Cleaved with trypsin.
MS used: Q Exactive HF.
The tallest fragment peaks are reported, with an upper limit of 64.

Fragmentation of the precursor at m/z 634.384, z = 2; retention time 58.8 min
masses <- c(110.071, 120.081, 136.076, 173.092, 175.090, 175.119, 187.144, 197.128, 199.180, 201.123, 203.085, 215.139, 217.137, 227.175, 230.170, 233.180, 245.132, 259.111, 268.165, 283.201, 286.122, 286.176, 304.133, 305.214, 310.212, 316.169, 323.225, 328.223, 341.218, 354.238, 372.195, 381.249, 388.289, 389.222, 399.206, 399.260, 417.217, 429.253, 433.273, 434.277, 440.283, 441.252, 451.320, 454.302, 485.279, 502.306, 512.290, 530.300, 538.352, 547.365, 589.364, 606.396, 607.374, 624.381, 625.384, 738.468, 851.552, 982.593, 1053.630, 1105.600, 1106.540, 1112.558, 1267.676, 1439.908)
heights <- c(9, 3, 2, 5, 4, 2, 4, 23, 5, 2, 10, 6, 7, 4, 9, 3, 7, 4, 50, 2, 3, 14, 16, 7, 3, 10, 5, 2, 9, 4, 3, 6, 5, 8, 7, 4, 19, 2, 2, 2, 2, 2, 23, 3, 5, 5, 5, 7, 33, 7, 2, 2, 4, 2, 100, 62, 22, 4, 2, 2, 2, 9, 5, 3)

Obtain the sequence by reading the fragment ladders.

For the precursor at m/z 634.384 in charge state 2+, the neutral mass is 1266.753 Da.

y series, read from the C-terminus, starting from water plus a proton (19.018):
y1 451.320: +432.302 = K(+304.21)
y2 538.352: +87.032 = S
y3 625.384: +87.032 = S
y4 738.468: +113.084 = L/I
y5 851.552: +113.084 = L/I
y6 982.593: +131.041 = M
y7 1053.630: +71.037 = A
Intact peptide (MH+) less the final y ion: 214.13 = perhaps L/I + T (order unknown)

With a proton (1.007) as the starting point, the b ladder from the N-terminus reads:
b2 215.139: +214.132 = perhaps L/I + T (order unknown)
b3 286.176: +71.037 = A
b4 417.217: +131.041 = M
b5 530.300: +113.083 = L/I

The steps fix {214.132}AMLLSSK[TMTpro], where a mass stands for residues that they leave open. L stands for leucine or isoleucine, which have the same mass.

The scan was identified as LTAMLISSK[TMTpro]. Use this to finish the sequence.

214.132 Da is LT, whose residues add up to 214.132.
Its calculated mass is 1266.754 Da, and the precursor gives 1266.753.

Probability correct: 99%
Peak annotations: 625.384 y_3, 738.468 y_4, 268.165 b_3-H2O, 538.352 y_2, 451.320 y_1, 197.128 b_2-H2O, 851.552 y_5, 417.217 b_4, 304.133 int. TAM, 286.176 b_3, 203.085 int. AM, 316.169 int. AML, 389.222 a_4, 305.214 whole tag, 399.206 b_4-H2O, 245.132 int. ML, 217.137 int. ML-CO, 530.300 b_5, 215.139 b_2, 502.306 a_5, 512.290 b_5-H2O, 199.180 int. LI-CO, 173.092 int. TA, 175.090 int. AM-CO, 982.593 y_6, 187.144 a_2, 227.175 int. LI, 607.374 y_3-H2O, 286.122 int. TAM-H2O, 1053.630 y_7, 429.253 int. AMLI, 201.123 int. IS